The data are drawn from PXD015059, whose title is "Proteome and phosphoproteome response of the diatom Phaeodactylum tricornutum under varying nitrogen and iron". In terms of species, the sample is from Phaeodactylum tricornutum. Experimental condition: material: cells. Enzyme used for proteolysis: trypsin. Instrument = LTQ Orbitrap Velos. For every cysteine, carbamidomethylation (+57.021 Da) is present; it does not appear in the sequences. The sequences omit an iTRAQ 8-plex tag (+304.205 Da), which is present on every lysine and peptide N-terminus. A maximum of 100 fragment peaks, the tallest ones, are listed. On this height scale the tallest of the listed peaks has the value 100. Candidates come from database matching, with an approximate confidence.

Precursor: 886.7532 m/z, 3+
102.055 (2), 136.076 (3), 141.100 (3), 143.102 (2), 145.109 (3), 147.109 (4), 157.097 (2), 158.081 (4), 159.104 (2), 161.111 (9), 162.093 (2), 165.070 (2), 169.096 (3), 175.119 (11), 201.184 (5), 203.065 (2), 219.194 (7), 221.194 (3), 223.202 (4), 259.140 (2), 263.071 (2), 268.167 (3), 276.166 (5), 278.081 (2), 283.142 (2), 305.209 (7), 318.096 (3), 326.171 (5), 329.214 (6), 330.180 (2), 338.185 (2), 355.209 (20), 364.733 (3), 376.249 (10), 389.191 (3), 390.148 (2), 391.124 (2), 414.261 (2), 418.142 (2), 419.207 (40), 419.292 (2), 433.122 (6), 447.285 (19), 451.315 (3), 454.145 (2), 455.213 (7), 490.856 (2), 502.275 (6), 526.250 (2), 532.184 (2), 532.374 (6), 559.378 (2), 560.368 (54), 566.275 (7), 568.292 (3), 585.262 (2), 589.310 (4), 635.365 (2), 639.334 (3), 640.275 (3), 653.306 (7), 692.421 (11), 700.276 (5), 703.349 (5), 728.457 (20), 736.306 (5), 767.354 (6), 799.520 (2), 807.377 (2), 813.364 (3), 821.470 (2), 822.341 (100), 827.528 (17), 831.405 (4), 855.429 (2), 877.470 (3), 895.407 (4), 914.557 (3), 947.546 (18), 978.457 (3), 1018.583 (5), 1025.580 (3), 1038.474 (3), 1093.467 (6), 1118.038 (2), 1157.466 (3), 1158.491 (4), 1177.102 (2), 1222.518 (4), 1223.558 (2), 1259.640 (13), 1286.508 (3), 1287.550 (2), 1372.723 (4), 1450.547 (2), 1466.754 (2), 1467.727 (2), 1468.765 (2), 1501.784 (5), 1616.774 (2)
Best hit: AALPAVSDDDLEDM[Oxidation]QNSFPM[Oxidation]R - near certain, 99%
Modified residues: oxidation on M14 and oxidation on M20 | Chemical formula: C104[13C]7H176N29[15N]O41S2 | Calculated monoisotopic mass: 2657.2256 Da | Share of listed intensity explained: 48% | Bonds covered: 16 of 20 | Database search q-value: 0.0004 | Protein: Cyanate hydratase (CYN, B7FRE8)
Fragment ions: 560.368 (b3), 419.207 (y3), 728.457 (b5), 355.209 (y3-CH4SO), 447.285 (b2), 827.528 (b6), 1259.640 (b10), 175.119 (y1), 376.249 (b1), 653.306 (y5), 566.275 (y4), 532.374 (a3), 1093.467 (y9-CH4SO), 767.354 (y6), 433.122 (SDDD internal), 502.275 (y4-CH4SO), 1501.784 (b12), 703.349 (y6-CH4SO), 1222.518 (y10-CH4SO), 1372.723 (b11), 589.310 (y5-CH4SO), 831.405 (y7-CH4SO), 895.407 (y7), 1157.466 (y9), 268.167 (PAV internal), 914.557 (b7), 1286.508 (y10), 391.124 (DM[Oxidation]Q internal), 1616.774 (b13), 419.292 (a2), 102.055 (immonium E)